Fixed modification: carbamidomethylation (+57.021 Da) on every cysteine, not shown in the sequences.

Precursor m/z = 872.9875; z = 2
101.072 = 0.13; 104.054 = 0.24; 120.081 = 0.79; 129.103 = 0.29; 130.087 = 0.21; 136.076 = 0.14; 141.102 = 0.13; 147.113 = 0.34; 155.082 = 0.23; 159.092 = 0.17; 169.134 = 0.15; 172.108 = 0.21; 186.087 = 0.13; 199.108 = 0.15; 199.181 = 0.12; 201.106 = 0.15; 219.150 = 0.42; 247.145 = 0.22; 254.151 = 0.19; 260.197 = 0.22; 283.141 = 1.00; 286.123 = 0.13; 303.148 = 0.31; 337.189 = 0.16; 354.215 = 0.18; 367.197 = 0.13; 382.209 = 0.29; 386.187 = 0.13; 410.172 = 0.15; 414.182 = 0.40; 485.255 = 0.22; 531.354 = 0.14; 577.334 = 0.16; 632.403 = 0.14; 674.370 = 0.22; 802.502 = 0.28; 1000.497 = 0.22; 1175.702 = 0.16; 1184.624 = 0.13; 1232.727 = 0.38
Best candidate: MPGQVGPYLGLTSALLK (secure)
Modified residues: none
Formula: C80H133N19O22S
Monoisotopic mass: 1743.9593 Da
Error: +0.6 ppm
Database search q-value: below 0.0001
From protein: Small ribosomal subunit protein mS47 (ehd3, Q1K7A4)
Position in protein: 214-230
Protein's organism: Neurospora crassa
Measured neutral mass: 1743.960 Da
Explained peaks:
* 147.11 = y1
* 260.20 = y2
* 531.35 = y5
* 632.40 = y6
* 802.50 = y8
* 1175.70 = y11
* 1232.73 = y12
* 286.12 = b3
* 414.18 = b4
* 1000.50 = b10
* 129.10 = y1-H2O
* 130.09 = y1-NH3
* 201.11 = a2
* 386.19 = a4
* 254.15 = internal-VGP
* 283.14 = internal-PGQ
* 382.21 = internal-PGQV
* 101.07 = immonium Q
* 104.05 = immonium M
* 136.08 = immonium Y

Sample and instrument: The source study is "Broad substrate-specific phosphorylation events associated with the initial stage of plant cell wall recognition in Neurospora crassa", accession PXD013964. The biological source of the sample is Neurospora crassa. Conditions of this sample: strain: FGSC 2489; genotype: wild type; medium: Vogel's salts, pre-grown on 2% sucrose; treatment: cellobiose; dose: 0.5%; time: 2 minute. Protein cleavage by trypsin. Acquisition instrument: Q Exactive.